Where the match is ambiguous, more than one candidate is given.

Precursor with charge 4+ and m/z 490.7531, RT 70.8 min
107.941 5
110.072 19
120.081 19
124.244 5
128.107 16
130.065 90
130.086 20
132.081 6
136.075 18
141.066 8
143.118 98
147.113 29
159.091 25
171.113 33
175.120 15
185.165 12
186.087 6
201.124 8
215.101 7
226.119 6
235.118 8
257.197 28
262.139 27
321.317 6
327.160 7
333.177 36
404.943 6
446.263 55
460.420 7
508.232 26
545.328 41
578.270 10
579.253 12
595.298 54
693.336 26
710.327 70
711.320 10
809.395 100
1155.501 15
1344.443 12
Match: GQTHPHEIDWTLVIADK
Conf.: 90%
Elemental formula: C88H134N24O27
Share of listed intensity explained: 28%
Bond coverage: 7 of 16
Source protein: NADH dehydrogenase (Ubiquinone) 51 kDa subunit-like 2, isoform A (ND-51L2, A1Z9Z7)
Residues: 425-441
Peak labels:
| m/z | ion |
|---|---|
| 147.113 | y1 |
| 262.139 | y2 |
| 333.177 | y3 |
| 446.263 | y4 |
| 545.328 | y5 |
| 186.087 | b2 |
| 508.232 | b9++ |
| 130.086 | y1-NH3 |
| 110.072 | immonium H |
| 159.091 | immonium W |

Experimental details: organism=Drosophila melanogaster. Experimental condition: strain: w1118; material: sperm from seminal vesicles; time: 7 days old; medium: cornmeal medium. Proteins were cut into peptides with trypsin. Tandem mass spectra were obtained on Q Exactive.